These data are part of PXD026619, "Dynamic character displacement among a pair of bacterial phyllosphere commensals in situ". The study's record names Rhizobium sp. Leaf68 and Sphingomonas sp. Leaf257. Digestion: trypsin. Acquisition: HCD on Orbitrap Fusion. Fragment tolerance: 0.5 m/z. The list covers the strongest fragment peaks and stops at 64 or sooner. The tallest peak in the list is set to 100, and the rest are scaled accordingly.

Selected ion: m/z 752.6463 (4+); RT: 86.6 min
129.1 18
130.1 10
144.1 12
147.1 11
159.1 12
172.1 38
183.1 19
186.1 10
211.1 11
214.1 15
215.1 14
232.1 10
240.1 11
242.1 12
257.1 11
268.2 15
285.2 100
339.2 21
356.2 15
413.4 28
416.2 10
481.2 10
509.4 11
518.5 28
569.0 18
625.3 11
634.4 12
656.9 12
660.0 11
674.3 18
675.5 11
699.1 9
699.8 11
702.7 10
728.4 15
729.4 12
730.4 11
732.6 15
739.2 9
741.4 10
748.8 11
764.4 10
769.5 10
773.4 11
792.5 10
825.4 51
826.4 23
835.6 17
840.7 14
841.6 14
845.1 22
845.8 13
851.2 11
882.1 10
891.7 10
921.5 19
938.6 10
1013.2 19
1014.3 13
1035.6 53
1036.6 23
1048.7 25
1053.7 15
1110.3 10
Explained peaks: 129.1 = y1-H2O | 144.1 = a2 | 147.1 = y1 | 172.1 = b2 | 268.2 = b3-NH3 | 285.2 = b3 | 339.2 = b4-NH3 | 356.2 = b4 | 413.4 = y7(2+) | 518.5 = y9(2+) | 569.0 = y10(2+) | 625.3 = y11(2+) | 728.4 = y6 | 825.4 = y7 | 826.4 = y7+i | 882.1 = y16(2+) | 921.5 = y8-NH3 or b26(3+) | 938.6 = y8 | 1035.6 = y9 or b20(2+) | 1053.7 = y19(2+) | 1110.3 = y20(2+)
Leading candidate: NGLAC(+57.02)TTAIEDVKGTVQITPLPHMDVVK
Probability: 99%
Close rivals: -
Calculated mass: 3006.5518 Da
Precursor error: +1.4 ppm
Share of listed intensity explained: 49%
Bond coverage: 13 of 27
From protein: Succinate dehydrogenase iron-sulfur subunit (HKX05_14785, A0A147IQR1)
Protein positions: 95-122
Neutral mass: 3006.556 Da